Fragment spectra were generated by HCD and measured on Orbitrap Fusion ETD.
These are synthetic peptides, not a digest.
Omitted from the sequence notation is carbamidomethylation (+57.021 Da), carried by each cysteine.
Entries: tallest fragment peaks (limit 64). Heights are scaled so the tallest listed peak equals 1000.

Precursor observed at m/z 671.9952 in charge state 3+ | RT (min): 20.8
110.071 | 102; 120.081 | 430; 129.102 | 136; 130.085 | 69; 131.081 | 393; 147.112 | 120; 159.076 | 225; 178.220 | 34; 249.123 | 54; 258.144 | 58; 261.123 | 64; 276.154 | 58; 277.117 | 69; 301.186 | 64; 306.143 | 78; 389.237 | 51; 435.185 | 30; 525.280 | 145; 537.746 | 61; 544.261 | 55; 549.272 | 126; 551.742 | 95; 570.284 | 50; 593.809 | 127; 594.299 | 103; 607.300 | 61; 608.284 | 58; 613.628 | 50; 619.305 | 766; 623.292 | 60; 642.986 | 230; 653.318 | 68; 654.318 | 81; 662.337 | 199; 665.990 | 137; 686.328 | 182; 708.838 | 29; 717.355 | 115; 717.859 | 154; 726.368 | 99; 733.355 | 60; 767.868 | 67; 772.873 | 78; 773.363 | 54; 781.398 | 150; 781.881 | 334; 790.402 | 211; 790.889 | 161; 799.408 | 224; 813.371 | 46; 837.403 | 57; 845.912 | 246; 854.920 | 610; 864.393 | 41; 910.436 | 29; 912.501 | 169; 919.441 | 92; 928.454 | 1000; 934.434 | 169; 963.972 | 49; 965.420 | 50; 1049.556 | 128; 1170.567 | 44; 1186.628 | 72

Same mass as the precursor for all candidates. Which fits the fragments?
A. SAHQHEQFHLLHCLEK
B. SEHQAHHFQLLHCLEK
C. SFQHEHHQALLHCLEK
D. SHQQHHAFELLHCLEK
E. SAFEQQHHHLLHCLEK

Candidate E. b and y ions that find a matching peak: 18 for A, 15 for B, 13 for C, 13 for D and 25 for E.

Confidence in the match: firm
Peaks accounted for: {"immonium H": 110.071, "immonium F": 120.081, "y1-18": 129.102, "y1-17": 130.085, "a2": 131.081, "y1": 147.112, "b2": 159.076, "int FE-28": 249.123, "y2-18": 258.144, "y2": 276.154, "int FE": 277.117, "b3": 306.143, "y3": 389.237, "b4": 435.185, "y8^2": 525.280, "y4": 549.272, "b9^2": 551.742, "y13^3": 570.284, "y9^2": 593.809, "b10^2": 608.284, "y14^3": 619.305, "y15^3": 642.986, "y10^2": 662.337, "prec-18^3": 665.990, "y5": 686.328, "y11-18^2": 717.355, "y11-17^2": 717.859, "y11^2": 726.368, "b12^2": 733.355, "y6-18": 781.398, "y12-17^2": 781.881, "y12^2": 790.402, "y6": 799.408, "b13^2": 813.371, "y13-18^2": 845.912, "y13^2": 854.920, "y7": 912.501, "y14-18^2": 919.441, "y14^2": 928.454, "b15^2": 934.434, "y15^2": 963.972, "b8": 965.420, "y8": 1049.556}